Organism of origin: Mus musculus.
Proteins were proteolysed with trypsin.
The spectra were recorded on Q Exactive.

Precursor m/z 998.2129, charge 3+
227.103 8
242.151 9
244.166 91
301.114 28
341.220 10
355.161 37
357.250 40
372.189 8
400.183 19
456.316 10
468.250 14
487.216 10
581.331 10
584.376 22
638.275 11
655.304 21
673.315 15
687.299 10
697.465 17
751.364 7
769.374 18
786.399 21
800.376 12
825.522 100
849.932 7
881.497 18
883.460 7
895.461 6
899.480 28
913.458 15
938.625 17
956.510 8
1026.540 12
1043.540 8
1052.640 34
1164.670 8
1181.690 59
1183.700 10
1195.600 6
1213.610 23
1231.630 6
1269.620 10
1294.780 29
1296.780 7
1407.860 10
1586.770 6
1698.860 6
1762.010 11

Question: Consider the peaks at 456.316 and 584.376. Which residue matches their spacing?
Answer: The difference is 128.060, which corresponds to glutamine (Q), residue mass 128.059.

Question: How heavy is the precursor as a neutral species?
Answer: It comes to 2991.617 Da, via (m/z − 1.00728) × 3.

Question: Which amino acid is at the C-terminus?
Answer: Lysine, written K.

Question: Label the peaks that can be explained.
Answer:
244.17 → y2
357.25 → y3
456.32 → y4
584.38 → y5
697.47 → y6
825.52 → y8
1052.64 → y10
1181.69 → y11
1294.78 → y12
1407.86 → y13
1762.01 → y16
301.11 → b3
400.18 → b4
487.22 → b5
673.32 → b7
786.40 → b8
899.48 → b9
956.51 → b10
1043.54 → b11
1231.63 → b13
1698.86 → b17
1164.67 → y11-NH3
655.30 → b7-H2O
769.37 → b8-NH3
1213.61 → b13-H2O
372.19 → a4
227.10 → int PE
242.15 → int QL
341.22 → int IQV
355.16 → int PEQ
581.33 → int PEQLI

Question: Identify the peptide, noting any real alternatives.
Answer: NEGVSSVLLGSSTPEQLIENLGAIQVLPK
Posterior probability: 0.99
Other candidates: none